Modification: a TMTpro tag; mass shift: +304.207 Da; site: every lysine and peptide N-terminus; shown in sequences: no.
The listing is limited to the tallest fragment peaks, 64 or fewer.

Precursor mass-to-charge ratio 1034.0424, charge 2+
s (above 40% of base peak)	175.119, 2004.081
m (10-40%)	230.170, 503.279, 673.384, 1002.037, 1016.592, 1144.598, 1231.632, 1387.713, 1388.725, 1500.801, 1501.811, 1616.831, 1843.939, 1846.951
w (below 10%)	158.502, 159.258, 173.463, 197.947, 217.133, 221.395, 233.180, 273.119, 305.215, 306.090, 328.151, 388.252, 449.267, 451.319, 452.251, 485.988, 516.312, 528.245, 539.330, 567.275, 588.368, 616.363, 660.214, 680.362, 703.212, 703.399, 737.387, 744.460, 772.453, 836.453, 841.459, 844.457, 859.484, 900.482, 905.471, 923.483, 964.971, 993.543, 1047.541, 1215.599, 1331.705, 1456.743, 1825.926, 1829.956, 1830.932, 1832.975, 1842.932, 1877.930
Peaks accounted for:
175.119 y1+
516.312 y4+
900.482 y8+
1047.541 y9+
1144.598 y10+
1231.632 y11+
1387.713 y13+
1500.801 y14+
452.251 b1+
567.275 b2+
680.362 b3+
737.387 b4+
836.453 b5+
923.483 b6+
273.119 y2-NH3+
503.279 b2-CH4SO+
616.363 b3-CH4SO+
673.384 b4-CH4SO+
772.453 b5-CH4SO+
859.484 b6-CH4SO+
905.471 b6-H2O+
1002.037 prec-CH4SO++
328.151 PET internal
528.245 PFGPE internal
305.215 whole tag
Best hit: M[Oxidation]DIGVSPFGPETIIDR
Estimated confidence: very strong
PTMs: oxidation on M1
Molecular formula: C85[13C]7H148N20[15N]2O29S
Bonds covered: 10 of 15
Protein match: Low-density lipoprotein receptor-related protein 2 (Lrp2, A2ARV4)
Location: 4488-4503
Organism: Mus musculus
Stretches of unproven order: G9-T12, I13-D15

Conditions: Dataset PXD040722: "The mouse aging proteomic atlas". The material is from Mus musculus. Recorded for this sample: strain: C57BL/6J; genotype: wild type; mixed in run: ages 6, 15, 24 and 30 months. enzyme=trypsin. The mass spectrometer was Orbitrap Fusion Lumos.